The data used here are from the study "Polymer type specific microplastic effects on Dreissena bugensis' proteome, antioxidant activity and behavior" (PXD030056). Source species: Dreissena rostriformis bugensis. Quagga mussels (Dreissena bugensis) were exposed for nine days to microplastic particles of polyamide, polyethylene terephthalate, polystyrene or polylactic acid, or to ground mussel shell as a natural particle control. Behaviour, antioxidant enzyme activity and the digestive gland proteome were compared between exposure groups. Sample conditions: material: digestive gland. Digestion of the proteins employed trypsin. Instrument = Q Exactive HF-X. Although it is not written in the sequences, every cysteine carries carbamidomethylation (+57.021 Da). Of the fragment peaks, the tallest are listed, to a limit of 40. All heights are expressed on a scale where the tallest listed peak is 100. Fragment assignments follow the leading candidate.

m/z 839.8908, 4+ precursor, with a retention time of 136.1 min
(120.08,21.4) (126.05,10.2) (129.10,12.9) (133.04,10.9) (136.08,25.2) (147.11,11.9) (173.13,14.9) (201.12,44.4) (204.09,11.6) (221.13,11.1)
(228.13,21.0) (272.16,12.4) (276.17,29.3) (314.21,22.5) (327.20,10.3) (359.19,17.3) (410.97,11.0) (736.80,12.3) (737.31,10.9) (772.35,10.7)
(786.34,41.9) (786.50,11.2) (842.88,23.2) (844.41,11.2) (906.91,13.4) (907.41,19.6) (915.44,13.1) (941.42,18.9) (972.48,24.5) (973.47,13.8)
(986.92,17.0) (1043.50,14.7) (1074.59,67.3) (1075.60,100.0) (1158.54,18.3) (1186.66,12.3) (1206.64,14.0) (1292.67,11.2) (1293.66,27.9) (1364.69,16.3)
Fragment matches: -
Leading candidate: not identified
Measured neutral mass: 3355.534 Da